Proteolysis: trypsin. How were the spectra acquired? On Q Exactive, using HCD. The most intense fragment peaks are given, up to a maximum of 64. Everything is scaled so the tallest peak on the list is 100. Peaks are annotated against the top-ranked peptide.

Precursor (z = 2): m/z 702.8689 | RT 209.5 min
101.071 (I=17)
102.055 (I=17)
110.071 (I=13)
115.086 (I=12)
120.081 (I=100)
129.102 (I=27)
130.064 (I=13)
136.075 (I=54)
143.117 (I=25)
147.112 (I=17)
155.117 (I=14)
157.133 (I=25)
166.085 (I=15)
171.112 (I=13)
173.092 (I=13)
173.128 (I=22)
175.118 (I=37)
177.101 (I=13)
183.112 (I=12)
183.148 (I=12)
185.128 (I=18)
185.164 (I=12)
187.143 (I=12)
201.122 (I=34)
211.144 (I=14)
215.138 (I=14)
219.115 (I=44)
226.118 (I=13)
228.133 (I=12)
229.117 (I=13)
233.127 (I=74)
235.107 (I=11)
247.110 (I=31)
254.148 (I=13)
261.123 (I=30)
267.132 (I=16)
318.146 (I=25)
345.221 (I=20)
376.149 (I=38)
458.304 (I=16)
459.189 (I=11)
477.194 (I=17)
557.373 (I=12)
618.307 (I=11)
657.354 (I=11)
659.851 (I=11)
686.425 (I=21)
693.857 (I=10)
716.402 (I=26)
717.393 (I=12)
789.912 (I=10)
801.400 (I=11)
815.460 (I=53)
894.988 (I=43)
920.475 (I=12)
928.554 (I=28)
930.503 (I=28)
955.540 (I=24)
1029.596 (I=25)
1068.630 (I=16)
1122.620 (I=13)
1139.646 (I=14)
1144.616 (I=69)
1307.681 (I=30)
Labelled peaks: {"imm(E)": 102.055, "imm(Y)": 136.075, "y1": 175.118, "a2": 233.127, "b2": 261.123, "y3": 345.221, "b3": 376.149, "y4": 458.304, "b4-H2O": 459.189, "b4": 477.194, "y5": 557.373, "y6": 686.425, "parent-H2O^2+": 693.857, "y7": 815.460, "y8": 928.554, "y9": 1029.596, "y10": 1144.616, "y11": 1307.681}
Proposed peptides:
1. PYDTLEEVIGLR | 99%
Elemental formula: C63H101N15O21
Calculated monoisotopic mass: 1403.7296 Da
Intensity explained: 39%
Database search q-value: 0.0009